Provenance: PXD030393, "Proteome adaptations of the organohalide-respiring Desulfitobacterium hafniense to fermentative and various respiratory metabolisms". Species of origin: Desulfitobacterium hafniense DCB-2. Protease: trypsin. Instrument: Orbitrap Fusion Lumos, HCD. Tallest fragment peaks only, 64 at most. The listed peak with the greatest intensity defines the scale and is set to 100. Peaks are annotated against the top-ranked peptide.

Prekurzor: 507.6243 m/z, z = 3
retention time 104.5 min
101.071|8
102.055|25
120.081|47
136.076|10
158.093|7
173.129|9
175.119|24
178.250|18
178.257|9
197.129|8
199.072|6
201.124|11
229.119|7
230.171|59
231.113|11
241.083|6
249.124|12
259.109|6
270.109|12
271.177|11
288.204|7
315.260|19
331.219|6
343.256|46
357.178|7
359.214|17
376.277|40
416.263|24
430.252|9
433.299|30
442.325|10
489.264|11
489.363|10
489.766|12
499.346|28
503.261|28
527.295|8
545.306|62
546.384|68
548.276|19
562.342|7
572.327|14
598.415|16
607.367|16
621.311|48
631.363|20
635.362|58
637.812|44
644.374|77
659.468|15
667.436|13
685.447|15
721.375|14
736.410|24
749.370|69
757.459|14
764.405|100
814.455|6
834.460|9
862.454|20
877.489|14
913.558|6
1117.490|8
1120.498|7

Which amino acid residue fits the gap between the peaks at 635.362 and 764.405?
Gap 129.043: glutamate (E), residue mass 129.043.

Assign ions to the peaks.
175.12 (y1), 288.20 (y2), 416.26 (y3), 545.31 (y4), 644.37 (y5), 757.46 (y6), 343.26 (b1), 635.36 (b3), 764.41 (b4), 877.49 (b5), 158.09 (y1-NH3), 271.18 (y2-NH3), 527.30 (y4-H2O), 315.26 (a1), 607.37 (a3), 736.41 (a4), 357.18 (internal VEQ), 101.07 (immonium Q), 102.06 (immonium E), 136.08 (immonium Y), 230.17 (tag ion)

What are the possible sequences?
(tmt)-IYEEIVEQIR (99%)

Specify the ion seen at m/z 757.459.
Peak m/z 757.459 -> y6: the last 6 residues (IVEQIR), charge 1+.

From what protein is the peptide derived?
GntR domain protein (Dhaf_3404, B8FPJ0), residues 11 to 20.

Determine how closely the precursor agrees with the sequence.
Computed m/z 507.6222, giving +4.1 ppm error.